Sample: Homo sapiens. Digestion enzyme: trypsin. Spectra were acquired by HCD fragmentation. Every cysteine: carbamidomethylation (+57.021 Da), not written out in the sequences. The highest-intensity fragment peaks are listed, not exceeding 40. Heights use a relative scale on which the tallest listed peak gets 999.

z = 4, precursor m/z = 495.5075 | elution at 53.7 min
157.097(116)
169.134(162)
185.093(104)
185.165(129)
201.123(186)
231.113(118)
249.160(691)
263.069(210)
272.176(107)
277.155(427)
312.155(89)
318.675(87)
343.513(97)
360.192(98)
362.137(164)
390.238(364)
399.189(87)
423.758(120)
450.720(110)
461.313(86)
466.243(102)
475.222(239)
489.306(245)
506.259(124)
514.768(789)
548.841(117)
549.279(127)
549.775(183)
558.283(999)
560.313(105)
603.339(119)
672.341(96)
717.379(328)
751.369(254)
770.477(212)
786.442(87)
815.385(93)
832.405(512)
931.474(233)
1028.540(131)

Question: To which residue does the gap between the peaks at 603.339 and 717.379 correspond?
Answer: The gap is 114.040, which matches asparagine (N), residue mass 114.043.

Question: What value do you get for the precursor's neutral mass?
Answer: 1978.001 Da [(m/z − 1.00728) × 4].

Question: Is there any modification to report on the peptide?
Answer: Yes, this peptide has oxidation on M5.

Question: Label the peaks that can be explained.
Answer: y(4) = 603.339, y(5) +N = 717.379, y(6) +D = 832.405, y(7) +V = 931.474, y(7)(2+) = 466.243, y(8)(2+) +P = 514.768, y(8)(3+) = 343.513, y(9)(2+) +S = 558.283, y(11)(2+) +DI = 672.341, b(2) +YI = 277.155, b(3) +L = 390.238, b(4) +V = 489.306, b(6) +M(+15.99)D = 751.369, y(6)-NH3 = 815.385, y(8)-NH3(2+) = 506.259, y(9)-H2O(2+) = 549.279, y(9)-NH3(2+) = 549.775, a(2) = 249.160, a(4) = 461.313, SP-CO internal = 157.097, SP internal = 185.093, IS internal = 201.123, M(+15.99)D internal = 263.069, PVD internal = 312.155, LVM(+15.99) internal = 360.192, VM(+15.99)D internal = 362.137, SPVD internal = 399.189, LVM(+15.99)D internal = 475.222

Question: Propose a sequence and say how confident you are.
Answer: YILVM(+15.99)DISPVDNHRYK
Confidence in the match: 0.99

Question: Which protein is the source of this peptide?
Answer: MAX gene-associated protein (MGA, Q8IWI9), residues 121 to 136.